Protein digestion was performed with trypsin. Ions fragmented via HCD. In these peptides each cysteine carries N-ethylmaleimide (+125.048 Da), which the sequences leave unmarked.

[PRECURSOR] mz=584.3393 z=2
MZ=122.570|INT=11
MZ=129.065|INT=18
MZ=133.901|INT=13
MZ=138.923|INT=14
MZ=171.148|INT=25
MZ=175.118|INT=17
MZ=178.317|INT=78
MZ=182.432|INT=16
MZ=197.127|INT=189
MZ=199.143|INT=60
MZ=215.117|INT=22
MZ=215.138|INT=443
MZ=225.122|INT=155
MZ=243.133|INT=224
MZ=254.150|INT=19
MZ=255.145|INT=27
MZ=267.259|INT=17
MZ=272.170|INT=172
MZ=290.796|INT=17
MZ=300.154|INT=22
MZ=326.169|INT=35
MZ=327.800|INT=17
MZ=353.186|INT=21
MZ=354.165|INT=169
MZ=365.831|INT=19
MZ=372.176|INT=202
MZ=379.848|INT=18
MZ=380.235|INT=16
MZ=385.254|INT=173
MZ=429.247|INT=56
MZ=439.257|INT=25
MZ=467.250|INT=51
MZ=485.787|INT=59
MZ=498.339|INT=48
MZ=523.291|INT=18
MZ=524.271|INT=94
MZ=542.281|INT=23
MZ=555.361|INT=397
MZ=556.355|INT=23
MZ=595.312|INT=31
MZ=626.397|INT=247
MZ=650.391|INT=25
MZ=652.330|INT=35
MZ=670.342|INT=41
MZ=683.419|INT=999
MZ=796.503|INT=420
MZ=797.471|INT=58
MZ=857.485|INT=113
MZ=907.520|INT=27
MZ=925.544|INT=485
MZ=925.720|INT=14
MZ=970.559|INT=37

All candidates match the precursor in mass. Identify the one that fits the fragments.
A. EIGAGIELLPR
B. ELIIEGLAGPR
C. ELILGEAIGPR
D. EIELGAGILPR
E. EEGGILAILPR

D, sequence EIELGAGILPR. A count of matched b and y ions gives 8 for A, 4 for B, 4 for C, 13 for D and 5 for E.

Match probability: 0.99
Assigned peaks: 175.118 (y1+), 272.170 (y2+), 385.254 (y3+), 498.339 (y4+), 555.361 (y5+), 626.397 (y6+), 683.419 (y7+), 796.503 (y8+), 925.544 (y9+), 243.133 (b2+), 372.176 (b3+), 542.281 (b5+), 670.342 (b7+), 255.145 (y2-NH3+), 225.122 (b2-H2O+), 354.165 (b3-H2O+), 467.250 (b4-H2O+), 524.271 (b5-H2O+), 595.312 (b6-H2O+), 652.330 (b7-H2O+), 215.138 (a2+), 129.065 (internal GA), 300.154 (internal ELG)